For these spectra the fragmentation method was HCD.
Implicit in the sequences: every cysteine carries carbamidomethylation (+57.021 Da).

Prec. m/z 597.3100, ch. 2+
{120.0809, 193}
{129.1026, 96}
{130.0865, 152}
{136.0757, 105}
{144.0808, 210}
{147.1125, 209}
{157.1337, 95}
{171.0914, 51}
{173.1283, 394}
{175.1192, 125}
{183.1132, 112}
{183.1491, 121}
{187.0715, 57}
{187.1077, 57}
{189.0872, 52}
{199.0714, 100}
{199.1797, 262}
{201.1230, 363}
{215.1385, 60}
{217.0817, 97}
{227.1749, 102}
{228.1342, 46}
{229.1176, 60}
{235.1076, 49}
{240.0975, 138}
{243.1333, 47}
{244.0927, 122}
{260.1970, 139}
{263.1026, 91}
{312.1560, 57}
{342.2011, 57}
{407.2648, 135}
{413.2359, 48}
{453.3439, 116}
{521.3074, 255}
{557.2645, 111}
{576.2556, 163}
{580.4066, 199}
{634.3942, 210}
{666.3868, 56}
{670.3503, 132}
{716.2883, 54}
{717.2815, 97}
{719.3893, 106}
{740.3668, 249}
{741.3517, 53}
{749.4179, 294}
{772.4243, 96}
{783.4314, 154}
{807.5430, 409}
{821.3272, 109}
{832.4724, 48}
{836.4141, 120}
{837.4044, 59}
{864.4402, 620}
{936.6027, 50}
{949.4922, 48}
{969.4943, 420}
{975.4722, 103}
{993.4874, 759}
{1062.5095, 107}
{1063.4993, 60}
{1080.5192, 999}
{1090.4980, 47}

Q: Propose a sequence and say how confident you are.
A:
- LSEN[Deamidated]DLNFIK, probability 99%

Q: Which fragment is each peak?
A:
immonium F: 120.0809
y1-H2O: 129.1026
y1-NH3: 130.0865
y1: 147.1125
a2: 173.1283
b2-H2O: 183.1132
int(SE-CO): 189.0872
int(SE-H2O): 199.0714
b2: 201.1230
int(SE): 217.0817
int(LN): 228.1342
int(DL): 229.1176
y2: 260.1970
b3-H2O: 312.1560
y3: 407.2648
y4: 521.3074
y5: 634.3942
y6: 749.4179
y7: 864.4402
y8-H2O: 975.4722
y8: 993.4874
y9-H2O: 1062.5095
y9-NH3: 1063.4993
y9: 1080.5192

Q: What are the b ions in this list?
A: b2.